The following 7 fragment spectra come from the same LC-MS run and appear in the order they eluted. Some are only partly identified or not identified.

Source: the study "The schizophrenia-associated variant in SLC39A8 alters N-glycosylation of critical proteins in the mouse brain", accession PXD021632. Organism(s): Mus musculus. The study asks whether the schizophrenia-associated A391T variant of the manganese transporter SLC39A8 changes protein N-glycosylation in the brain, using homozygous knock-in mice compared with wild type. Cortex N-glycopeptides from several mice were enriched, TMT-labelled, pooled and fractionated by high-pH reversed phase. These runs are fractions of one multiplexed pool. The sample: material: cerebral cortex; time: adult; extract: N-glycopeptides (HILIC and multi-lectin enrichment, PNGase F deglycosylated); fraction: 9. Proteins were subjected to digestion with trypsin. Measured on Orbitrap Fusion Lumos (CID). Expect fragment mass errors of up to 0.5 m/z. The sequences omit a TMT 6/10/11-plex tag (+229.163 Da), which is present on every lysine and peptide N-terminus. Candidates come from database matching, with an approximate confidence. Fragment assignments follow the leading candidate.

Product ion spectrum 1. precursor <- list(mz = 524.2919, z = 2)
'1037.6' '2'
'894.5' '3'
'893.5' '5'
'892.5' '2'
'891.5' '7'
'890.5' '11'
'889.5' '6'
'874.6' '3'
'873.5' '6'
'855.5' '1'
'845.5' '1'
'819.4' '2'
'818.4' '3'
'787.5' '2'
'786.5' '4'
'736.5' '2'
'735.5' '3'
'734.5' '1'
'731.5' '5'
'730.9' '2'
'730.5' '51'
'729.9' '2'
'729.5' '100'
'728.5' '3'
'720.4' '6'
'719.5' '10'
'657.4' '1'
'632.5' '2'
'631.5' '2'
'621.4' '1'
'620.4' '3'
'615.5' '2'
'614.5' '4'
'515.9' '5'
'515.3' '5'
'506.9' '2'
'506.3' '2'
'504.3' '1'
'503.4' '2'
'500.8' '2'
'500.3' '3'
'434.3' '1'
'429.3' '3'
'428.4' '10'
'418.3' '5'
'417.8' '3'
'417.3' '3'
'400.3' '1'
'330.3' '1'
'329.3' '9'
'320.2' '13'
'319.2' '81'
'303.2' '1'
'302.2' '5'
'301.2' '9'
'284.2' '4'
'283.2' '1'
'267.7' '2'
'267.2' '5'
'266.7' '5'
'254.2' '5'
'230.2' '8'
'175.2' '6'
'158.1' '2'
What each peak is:
ion	m/z
y1 +R	175.2
y3 +GS	319.2
y5 +WN[Deamidated]	620.4
y6 +V	719.5
b1 +V	329.3
b2 +V	428.4
b3 +W	614.5
b4 +N[Deamidated]	729.5
b5 +G	786.5
b6 +S	873.5
y4-NH3	417.3
b6-H2O	855.5
a1 or y3-H2O	301.2
p-H2O 2+	515.3
b2 iso1	429.3
b3 iso1	615.5
y5 iso1	621.4
y6 iso1	720.4
b5 iso1	787.5
b6 iso1	874.6
Suggested sequence: VVWN[Deamidated]GSR
Confidence: firm
Formula: C44[13C]4H75N12[15N]O13
Precursor error: -1.8 ppm
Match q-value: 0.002
Species: Mus musculus

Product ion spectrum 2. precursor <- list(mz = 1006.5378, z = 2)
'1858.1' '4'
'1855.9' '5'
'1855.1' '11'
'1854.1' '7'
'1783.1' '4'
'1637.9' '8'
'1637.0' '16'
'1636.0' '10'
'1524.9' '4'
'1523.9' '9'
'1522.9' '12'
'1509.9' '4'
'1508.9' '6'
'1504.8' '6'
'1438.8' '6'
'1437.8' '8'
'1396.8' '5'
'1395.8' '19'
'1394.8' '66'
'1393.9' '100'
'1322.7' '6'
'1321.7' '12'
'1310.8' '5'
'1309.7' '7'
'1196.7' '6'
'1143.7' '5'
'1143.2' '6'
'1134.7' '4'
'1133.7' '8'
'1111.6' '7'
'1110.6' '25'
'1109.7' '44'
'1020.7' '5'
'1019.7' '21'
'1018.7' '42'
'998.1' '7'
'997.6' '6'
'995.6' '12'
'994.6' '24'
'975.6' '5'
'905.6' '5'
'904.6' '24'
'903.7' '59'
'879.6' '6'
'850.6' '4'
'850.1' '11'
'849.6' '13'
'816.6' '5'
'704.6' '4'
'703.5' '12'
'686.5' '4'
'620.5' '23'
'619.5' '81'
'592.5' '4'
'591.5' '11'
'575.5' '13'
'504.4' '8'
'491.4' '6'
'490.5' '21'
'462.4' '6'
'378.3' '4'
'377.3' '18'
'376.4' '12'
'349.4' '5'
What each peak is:
ion	m/z
y1 +K	376.4
y2 +Q	504.4
y3 +A	575.5
y4 +Q	703.5
y5 +I	816.6
y6 +S	903.7
y7 +D	1018.7
y8 +N[Deamidated]	1133.7
y10 +PY	1393.9
y11 +E	1522.9
y12 +L	1636.0
b1 +F	377.3
b2 +L	490.5
b3 +E	619.5
b5 +PY	879.6
b6 +N[Deamidated]	994.6
b7 +D	1109.7
b8 +S	1196.7
b9 +I	1309.7
b10 +Q	1437.8
b11 +A	1508.9
b12 +Q	1637.0
y4-NH3	686.5
y11-H2O	1504.8
a1	349.4
a2	462.4
a3	591.5
p-H2O 2+	997.6
b1 iso1	378.3
b2 iso1	491.4
b3 iso1	620.5
y4 iso1	704.6
y6 iso1	904.6
b6 iso1	995.6
y7 iso1	1019.7
b7 iso1	1110.6
y8 iso1	1134.7
b9 iso1	1310.8
y10 iso1	1394.8
b10 iso1	1438.8
b11 iso1	1509.9
y11 iso1	1523.9
b12 iso1	1637.9
Suggested sequence: FLEPYN[Deamidated]DSIQAQK
Confidence: firm
Formula: C86[13C]8H144N18[15N]2O28
Precursor error: -2.9 ppm
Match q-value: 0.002
Species: Mus musculus

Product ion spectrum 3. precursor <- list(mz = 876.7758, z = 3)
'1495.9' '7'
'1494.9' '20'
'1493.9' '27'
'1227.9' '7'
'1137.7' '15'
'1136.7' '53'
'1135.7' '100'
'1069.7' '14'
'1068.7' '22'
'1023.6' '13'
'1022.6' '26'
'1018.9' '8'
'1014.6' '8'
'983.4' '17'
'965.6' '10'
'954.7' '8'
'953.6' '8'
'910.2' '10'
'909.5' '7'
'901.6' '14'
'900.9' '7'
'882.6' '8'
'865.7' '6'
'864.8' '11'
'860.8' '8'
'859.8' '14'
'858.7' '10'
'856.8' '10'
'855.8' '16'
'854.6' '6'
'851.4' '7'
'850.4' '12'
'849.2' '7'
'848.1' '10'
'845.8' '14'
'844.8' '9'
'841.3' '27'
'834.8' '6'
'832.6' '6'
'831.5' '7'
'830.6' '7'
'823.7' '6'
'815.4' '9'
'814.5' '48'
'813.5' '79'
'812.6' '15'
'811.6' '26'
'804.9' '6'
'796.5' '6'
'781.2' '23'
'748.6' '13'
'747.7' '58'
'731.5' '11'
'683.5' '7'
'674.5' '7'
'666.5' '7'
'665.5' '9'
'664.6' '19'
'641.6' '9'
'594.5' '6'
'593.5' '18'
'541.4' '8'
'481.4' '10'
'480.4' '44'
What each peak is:
ion	m/z
y4	480.4
y5 +L	593.5
y6 +A	664.6
y7 +F	811.6
y8 +A	882.6
y9 +A	953.6
y10 +D	1068.7
y12 2+ +NV	641.6
y14 +PD	1493.9
y14 2+	747.7
b4	674.5
b5 +G	731.5
b7 +FS	965.6
b8 +G	1022.6
b9 +I	1135.7
b13 2+	781.2
b16 2+ +DAA	909.5
b17 2+ +F	983.4
b18 2+ +A	1018.9
b22 2+	1227.9
y16-H2O 2+	823.7
y4 iso1	481.4
y5 iso1	594.5
y6 iso1	665.5
y7 iso1	812.6
b8 iso1	1023.6
y10 iso1	1069.7
b9 iso1	1136.7
y14 iso1	1494.9
Suggested sequence: N[Deamidated]ISEGFSGIPDNVDAAFALPAHR
Confidence: good
Formula: C114[13C]4H179N30[15N]O37
Precursor error: -4.8 ppm
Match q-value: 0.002
Species: Mus musculus

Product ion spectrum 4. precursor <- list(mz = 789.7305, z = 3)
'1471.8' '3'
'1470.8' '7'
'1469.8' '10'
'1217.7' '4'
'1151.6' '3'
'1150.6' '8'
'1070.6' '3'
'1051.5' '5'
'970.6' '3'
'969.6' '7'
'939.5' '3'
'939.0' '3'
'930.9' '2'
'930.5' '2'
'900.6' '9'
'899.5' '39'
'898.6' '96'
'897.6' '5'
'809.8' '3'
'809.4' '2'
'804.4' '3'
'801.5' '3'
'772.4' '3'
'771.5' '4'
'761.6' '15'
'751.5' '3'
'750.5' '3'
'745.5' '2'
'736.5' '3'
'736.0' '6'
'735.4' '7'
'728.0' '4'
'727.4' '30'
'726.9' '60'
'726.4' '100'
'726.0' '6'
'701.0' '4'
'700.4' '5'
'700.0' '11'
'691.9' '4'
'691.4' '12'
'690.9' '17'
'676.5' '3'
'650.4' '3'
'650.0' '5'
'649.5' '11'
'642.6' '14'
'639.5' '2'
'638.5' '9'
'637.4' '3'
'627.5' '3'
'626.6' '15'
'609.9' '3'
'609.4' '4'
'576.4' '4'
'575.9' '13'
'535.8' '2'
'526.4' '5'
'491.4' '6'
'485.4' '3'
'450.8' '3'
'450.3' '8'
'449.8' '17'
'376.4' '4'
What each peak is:
ion	m/z
y1 +K	376.4
y2 +N[Deamidated]	491.4
y3 +F	638.5
y4 +Y	801.5
y5 +P	898.6
y5 2+	449.8
y6 2+ +A	485.4
y7 +T	1070.6
y8 +F	1217.7
y8 2+	609.4
b7	1051.5
b8 +V	1150.6
b8 2+	575.9
b9 2+ +F	649.5
b10 2+ +T	700.0
b11 +A	1469.8
b11 2+	735.4
b14 2+ +PYF	939.0
b10-H2O 2+	690.9
b11-H2O 2+	726.4
y3 iso1	639.5
y5 iso1	899.5
b8 iso1	1151.6
b11 iso1	1470.8
Suggested sequence: SLDNDNYVFTAPYFN[Deamidated]K
Confidence: firm
Formula: C104[13C]8H161N21[15N]2O33
Precursor error: -5.9 ppm
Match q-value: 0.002
Species: Mus musculus

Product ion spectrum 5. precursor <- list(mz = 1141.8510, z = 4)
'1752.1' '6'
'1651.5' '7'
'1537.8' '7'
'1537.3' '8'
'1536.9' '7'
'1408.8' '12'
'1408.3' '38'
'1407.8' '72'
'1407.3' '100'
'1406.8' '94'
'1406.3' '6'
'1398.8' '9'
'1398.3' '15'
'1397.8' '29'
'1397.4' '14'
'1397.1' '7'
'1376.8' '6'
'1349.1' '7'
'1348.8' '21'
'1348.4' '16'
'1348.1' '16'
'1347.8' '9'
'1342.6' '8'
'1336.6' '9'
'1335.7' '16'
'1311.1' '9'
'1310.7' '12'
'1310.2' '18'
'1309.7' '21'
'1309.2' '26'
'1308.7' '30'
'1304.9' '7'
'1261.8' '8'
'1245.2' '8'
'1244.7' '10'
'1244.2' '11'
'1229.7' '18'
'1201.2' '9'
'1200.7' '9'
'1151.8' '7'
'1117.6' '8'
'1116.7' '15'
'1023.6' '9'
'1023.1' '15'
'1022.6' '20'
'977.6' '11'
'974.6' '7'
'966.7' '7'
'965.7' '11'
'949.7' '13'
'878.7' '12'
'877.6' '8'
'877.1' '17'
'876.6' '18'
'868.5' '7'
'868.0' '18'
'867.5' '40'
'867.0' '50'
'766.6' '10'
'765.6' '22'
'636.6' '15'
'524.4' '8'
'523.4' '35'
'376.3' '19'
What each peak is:
ion	m/z
y1 +K	376.3
y2 +F	523.4
y3 +L	636.6
y4 +E	765.6
y5 +L	878.7
y6 +S	965.7
y8 +DA	1151.8
y14	1752.1
y14 2+	876.6
y16 2+ +PV	974.6
b12 2+	867.0
b15 2+ +PTL	1022.6
b19 2+	1244.2
b22 2+ +EPV	1406.8
b24 2+ +PY	1536.9
b21-H2O 2+	1348.4
b22-H2O 2+	1397.8
y2 iso1	524.4
y4 iso1	766.6
y6 iso1	966.7
Suggested sequence: APEDSN[Deamidated]TTVTEKPTLGQEEEPVPYGGILDASLELFK as its M+1 isotope
Confidence: good
Formula: C195[13C]12H327N42[15N]3O69
Species: Mus musculus

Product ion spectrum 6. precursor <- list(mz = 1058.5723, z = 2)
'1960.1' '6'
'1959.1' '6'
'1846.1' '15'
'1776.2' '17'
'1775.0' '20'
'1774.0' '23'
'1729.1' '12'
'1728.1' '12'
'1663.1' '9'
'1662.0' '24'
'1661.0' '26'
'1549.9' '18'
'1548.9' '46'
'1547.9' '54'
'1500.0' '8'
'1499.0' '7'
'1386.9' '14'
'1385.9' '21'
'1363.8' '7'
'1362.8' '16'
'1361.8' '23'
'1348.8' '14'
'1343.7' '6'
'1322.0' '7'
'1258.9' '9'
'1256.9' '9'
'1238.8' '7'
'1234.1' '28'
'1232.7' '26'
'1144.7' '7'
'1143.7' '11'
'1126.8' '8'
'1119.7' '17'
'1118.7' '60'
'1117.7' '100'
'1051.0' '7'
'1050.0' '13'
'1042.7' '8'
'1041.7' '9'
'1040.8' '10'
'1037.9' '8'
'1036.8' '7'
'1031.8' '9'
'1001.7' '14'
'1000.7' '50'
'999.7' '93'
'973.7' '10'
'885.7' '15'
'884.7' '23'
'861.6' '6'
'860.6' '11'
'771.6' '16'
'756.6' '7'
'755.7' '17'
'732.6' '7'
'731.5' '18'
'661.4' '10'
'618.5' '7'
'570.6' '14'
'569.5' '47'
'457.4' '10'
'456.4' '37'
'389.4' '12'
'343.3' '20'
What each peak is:
ion	m/z
y3 +ITR	389.4
y5 +NN[Deamidated]	618.5
y6 +I	731.5
y7 +E	860.6
y8 +L	973.7
y10 +GS	1117.7
y11 +D	1232.7
y12 +E	1361.8
y13 +W	1547.9
y14 +I	1661.0
y15 +L	1774.0
b1 +I	343.3
b2 +L	456.4
b3 +I	569.5
b4 +W	755.7
b5 +E	884.7
b6 +D	999.7
b8 +GS	1143.7
b9 +L	1256.9
b10 +E	1385.9
b11 +I	1499.0
b13 +NN[Deamidated]	1728.1
y12-H2O	1343.7
b9-H2O	1238.8
p-H2O 2+	1050.0
b2 iso1	457.4
b3 iso1	570.6
y6 iso1	732.6
b4 iso1	756.6
y7 iso1	861.6
b5 iso1	885.7
b6 iso1	1000.7
y10 iso1	1118.7
b8 iso1	1144.7
y12 iso1	1362.8
b10 iso1	1386.9
b11 iso1	1500.0
y13 iso1	1548.9
y14 iso1	1662.0
b13 iso1	1729.1
y15 iso1	1775.0
Suggested sequence: ILIWEDGSLEINN[Deamidated]ITR
Confidence: good
Other contenders: ILIWEDGSLEIN[Deamidated]NITR, speculative
Too few site-determining ions to place the modification firmly.
Formula: C92[13C]4H155N22[15N]O30
Precursor error: -5.4 ppm
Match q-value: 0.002
Species: Mus musculus

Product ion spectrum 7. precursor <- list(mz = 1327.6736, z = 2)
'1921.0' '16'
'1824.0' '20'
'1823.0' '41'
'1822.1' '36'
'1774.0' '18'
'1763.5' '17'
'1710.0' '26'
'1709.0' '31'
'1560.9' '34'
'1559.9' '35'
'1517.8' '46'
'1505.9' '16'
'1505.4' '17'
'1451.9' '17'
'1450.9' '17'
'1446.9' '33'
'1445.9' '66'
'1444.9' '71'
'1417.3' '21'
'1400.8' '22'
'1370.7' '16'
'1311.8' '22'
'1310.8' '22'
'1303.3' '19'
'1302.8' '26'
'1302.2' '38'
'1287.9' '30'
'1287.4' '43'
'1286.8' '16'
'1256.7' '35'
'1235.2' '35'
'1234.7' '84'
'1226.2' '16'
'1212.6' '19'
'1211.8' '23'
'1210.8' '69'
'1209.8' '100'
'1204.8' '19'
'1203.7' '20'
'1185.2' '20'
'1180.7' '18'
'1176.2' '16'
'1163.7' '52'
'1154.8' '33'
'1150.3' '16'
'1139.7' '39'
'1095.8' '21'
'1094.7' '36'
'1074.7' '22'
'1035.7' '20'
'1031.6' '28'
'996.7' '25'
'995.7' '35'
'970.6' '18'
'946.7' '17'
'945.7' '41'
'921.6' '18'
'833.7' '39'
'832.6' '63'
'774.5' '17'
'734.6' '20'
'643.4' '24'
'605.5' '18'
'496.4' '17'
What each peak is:
ion	m/z
y7	832.6
y8 +L	945.7
y9 +E	1074.7
y10 +E	1203.7
y12 +LQ	1444.9
y13 +D	1559.9
b3 +VFE	605.5
b4 +E	734.6
b6 +FN	995.7
b7 +V	1094.7
b8 +D	1209.8
b10 +LQ	1450.9
b12 +EE	1709.0
b13 +L	1822.1
y7 iso1	833.7
y8 iso1	946.7
b6 iso1	996.7
b7 iso1	1095.8
y10 iso1	1204.8
b8 iso1	1210.8
y12 iso1	1445.9
b10 iso1	1451.9
y13 iso1	1560.9
b12 iso1	1710.0
b13 iso1	1823.0
Suggested sequence: VFEEFNVDLQEELPSLWSSR as its M+1 isotope
Confidence: fair